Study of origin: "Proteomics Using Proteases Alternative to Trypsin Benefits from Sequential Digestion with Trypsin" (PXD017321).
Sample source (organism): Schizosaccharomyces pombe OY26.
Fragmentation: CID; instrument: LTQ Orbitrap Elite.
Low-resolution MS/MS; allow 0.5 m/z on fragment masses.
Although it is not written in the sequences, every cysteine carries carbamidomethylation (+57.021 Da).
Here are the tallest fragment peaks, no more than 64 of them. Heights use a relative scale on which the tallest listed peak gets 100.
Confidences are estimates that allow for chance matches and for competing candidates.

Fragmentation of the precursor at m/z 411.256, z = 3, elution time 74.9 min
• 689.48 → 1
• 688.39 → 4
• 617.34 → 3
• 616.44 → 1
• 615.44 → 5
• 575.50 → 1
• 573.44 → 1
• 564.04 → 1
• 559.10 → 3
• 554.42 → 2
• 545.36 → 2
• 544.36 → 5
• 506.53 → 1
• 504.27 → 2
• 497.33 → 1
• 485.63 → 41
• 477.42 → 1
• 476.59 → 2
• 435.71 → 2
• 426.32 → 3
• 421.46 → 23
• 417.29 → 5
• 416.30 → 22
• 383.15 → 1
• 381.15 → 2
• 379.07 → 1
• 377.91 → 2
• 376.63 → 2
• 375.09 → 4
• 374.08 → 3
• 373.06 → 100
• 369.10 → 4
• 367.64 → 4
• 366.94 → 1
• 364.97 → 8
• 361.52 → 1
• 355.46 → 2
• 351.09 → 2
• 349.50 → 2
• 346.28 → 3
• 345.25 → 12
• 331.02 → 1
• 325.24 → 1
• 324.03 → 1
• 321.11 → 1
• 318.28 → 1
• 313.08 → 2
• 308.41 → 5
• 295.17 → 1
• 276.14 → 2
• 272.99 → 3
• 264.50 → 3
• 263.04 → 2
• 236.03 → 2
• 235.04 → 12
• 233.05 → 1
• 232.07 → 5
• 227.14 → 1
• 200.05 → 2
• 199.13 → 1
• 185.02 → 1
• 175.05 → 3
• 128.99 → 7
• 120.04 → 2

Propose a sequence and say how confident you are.
- DFKLIAKALGR: near certain, 99%

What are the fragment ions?
y1 at 175.05, y2 at 232.07, a2 at 235.04, y6 2+ at 308.41, y3 at 345.25, y7 2+ at 364.97, y10 3+ at 373.06, y4 at 416.30, y4 M+1 at 417.29, y8 2+ at 421.46, y9 2+ at 485.63, y5 at 544.36, y5 M+1 at 545.36, y10 2+ at 559.10, y6 at 615.44, y6 M+1 at 616.44, b5 at 617.34, b6 at 688.39, b6 M+1 at 689.48

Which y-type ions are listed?
y1, y2, y3, y4, y5, y6, y7, y8, y9 and y10.

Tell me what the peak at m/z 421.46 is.
The annotation at m/z 421.46 is y8 2+, which stands for the last 8 residues (LIAKALGR), charge 2+.

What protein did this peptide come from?
Heat shock protein sti1 homolog (sti1, Q9USI5), residues 334 to 344.

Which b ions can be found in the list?
b5 and b6.